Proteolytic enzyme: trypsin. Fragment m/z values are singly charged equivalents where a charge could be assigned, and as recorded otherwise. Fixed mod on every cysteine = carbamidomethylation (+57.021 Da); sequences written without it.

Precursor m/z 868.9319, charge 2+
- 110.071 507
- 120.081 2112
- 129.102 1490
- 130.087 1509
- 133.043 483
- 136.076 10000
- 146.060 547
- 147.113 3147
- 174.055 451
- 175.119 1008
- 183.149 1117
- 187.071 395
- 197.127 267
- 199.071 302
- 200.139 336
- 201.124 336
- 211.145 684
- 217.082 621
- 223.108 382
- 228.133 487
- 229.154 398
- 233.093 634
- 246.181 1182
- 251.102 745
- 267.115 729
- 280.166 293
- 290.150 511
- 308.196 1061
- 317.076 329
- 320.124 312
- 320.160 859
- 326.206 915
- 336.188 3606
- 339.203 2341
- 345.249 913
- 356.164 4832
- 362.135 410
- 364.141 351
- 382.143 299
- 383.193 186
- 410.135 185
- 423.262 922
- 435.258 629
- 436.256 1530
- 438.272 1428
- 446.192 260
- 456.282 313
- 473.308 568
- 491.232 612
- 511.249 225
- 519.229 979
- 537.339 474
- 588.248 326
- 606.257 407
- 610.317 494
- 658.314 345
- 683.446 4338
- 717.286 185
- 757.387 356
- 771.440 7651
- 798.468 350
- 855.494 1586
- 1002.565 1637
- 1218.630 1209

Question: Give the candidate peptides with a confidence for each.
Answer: (pyro)-QLMYSEFGDPLQVVK (firm)

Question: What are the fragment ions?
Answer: imm(F) 120.081, y1-H2O 129.102, y1-NH3 130.087, imm(Y) 136.076, y1 147.113, internal PL-CO 183.149, a2 197.127, internal SE-H2O 199.071, internal QV-CO 200.139, internal PL 211.145, internal SE 217.082, internal YS-CO 223.108, internal QV 228.133, y2-NH3 229.154, internal YS-H2O 233.093, y2 246.181, internal YS 251.102, internal FGD 320.124, internal PLQ 339.203, y3 345.249, b3 356.164, internal MYS 382.143, internal GDPL 383.193, internal PLQV 438.272, y4-NH3 456.282, y4 473.308, a4 491.232, b4 519.229, internal PLQVV 537.339, b5-H2O 588.248, b5 606.257, y6 683.446, b6-H2O 717.286, y7 798.468, y8 855.494, y9 1002.565, y11 1218.630